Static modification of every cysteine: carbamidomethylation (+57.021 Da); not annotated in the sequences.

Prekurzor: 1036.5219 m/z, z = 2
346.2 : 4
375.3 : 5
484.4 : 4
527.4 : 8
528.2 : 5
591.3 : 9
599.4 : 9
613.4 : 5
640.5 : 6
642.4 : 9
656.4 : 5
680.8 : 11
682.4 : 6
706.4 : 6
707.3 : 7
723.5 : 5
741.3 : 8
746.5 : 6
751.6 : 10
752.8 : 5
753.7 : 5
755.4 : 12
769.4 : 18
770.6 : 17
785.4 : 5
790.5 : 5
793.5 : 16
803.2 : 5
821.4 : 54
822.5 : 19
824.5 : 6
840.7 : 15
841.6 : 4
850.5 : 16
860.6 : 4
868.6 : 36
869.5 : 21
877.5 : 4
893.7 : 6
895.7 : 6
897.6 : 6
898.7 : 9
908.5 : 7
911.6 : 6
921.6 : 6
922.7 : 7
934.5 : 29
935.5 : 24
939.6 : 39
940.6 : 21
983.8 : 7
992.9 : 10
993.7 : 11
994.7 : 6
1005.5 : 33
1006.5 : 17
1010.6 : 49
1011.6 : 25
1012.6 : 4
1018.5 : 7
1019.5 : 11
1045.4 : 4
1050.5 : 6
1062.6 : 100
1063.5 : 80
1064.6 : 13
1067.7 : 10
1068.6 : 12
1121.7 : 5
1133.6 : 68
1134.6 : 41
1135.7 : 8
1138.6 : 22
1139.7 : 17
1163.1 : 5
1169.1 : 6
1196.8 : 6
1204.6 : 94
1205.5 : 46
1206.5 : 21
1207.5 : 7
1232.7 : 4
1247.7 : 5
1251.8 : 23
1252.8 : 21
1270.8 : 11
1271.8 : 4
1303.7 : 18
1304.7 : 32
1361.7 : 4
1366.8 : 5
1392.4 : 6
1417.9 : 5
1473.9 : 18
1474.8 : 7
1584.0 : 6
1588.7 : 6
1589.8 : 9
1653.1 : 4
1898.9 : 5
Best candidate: AWLLDGLVAAGAIDDTDEAR [almost certain, 99%]
Intensity explained: 68%; Bond coverage: 13 of 19; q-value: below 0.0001; Protein match: Glucose-6-phosphate isomerase (pgi, A0A9X5R2Z1); Location: 227-246; Species: Cutibacterium granulosum; Neutral mass: 2071.029 Da; Residues the ladder does not order: A1-L4, T16-D17, E18-R20
Peak annotations:
  375.3 y_3
  591.3 y_5
  706.4 y_6
  821.4 y_7
  934.5 y_8
  1005.5 y_9
  1062.6 y_10
  1133.6 y_11
  1204.6 y_12
  1303.7 y_13
  1473.9 y_15
  484.4 b_4
  599.4 b_5
  656.4 b_6
  769.4 b_7
  868.6 b_8
  939.6 b_9
  1010.6 b_10
  1067.7 b_11
  1138.6 b_12
  1251.8 b_13
  1366.8 b_14
  751.6 b_7-H2O
  850.5 b_8-H2O
  921.6 b_9-H2O
  1121.7 b_12-NH3
  840.7 a_8
  911.6 a_9
  752.8 b_7-H2O isotope
  822.5 y_7 isotope
  869.5 b_8 isotope
  940.6 b_9 isotope
  1006.5 y_9 isotope
  1011.6 b_10 isotope
  1063.5 y_10 isotope
  1134.6 y_11 isotope
  1139.7 b_12 isotope
  1205.5 y_12 isotope
  1252.8 b_13 isotope
  1474.8 y_15 isotope

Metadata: Species sampled: Cutibacterium granulosum DSM 20700. The peptides result from digestion with trypsin. MS/MS on Orbitrap Fusion Lumos, fragmentation by CID. Fragment m/z values are accurate only to about 0.5.